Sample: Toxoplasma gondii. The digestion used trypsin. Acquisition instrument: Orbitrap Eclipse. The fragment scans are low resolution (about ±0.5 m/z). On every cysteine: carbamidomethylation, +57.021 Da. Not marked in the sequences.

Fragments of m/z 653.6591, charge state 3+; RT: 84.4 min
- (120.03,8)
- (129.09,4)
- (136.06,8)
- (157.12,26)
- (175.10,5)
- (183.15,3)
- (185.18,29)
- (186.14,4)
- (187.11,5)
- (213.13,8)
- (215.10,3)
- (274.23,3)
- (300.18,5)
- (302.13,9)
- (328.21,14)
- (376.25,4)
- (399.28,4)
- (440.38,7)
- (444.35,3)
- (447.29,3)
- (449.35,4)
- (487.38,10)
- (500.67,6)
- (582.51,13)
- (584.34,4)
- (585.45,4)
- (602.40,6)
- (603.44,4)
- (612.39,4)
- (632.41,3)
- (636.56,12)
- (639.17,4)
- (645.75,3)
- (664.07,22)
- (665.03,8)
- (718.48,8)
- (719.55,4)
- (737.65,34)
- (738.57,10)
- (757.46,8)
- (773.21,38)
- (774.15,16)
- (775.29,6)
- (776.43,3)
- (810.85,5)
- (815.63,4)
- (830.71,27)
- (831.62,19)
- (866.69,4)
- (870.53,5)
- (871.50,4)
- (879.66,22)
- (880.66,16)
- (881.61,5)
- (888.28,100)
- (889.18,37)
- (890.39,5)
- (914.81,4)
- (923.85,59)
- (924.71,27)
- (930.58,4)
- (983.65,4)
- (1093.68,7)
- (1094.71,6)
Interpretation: LADDAFYYILGDDGRVR
Match probability: 99%
Mods: none; Share of listed intensity explained: 54%; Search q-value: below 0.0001; Source protein: Uncharacterized protein (TGME49_313480, S8ERD7); Location: 860-876; Protein's organism: Toxoplasma gondii; Order taken from the database: Y8-I9, L10-D12, G14-R15
Fragment matches:
  120.03 imm(F)
  136.06 imm(Y)
  157.12 a2 or y1-H2O
  175.10 y1
  185.18 b2
  274.23 y2
  300.18 b3
  302.13 y5++
  444.35 y8++
  487.38 y4
  582.51 y10++
  602.40 y5
  664.07 y11++
  737.65 y12++
  773.21 y13++
  830.71 y14++
  888.28 y15++
  923.85 y16++